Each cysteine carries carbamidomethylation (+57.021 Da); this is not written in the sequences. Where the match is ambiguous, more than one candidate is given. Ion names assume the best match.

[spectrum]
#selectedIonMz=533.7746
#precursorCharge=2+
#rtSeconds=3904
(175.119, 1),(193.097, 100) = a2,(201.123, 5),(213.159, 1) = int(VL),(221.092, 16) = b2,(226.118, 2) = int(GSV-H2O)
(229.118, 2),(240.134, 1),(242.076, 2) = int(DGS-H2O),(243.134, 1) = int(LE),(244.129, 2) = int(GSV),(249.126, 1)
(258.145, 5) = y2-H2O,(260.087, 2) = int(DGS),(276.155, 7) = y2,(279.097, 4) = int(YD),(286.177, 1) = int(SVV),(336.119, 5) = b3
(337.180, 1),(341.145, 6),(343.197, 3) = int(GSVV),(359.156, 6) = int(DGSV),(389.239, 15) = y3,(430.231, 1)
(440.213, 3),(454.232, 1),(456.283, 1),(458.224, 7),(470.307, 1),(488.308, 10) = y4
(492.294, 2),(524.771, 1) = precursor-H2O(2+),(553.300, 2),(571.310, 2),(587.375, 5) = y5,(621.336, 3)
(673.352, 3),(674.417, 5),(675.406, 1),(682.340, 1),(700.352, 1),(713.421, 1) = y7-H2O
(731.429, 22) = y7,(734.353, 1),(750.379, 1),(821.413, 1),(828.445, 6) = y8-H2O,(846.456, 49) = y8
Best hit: GYDGSVVLEK
Match confidence: almost certain
Error: +0.4 ppm
Explained intensity: 82%
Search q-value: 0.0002
Species: Aquifex aeolicus
Measured neutral mass: 1065.535 Da
Specificity: one end was not made by the enzyme
Residues whose order the peaks leave open: G1-Y2, G4-S5, E9-K10

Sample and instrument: Origin (species): Aquifex aeolicus. Conditions of this sample: strain: VF5; material: cells; medium: SME mineral medium with thiosulfate under H2/CO2; time: late exponential phase; extract: total protein extract (5% SDS), S-Trap digestion. Cleaved with trypsin. Fragmentation by HCD; spectra measured on Q Exactive.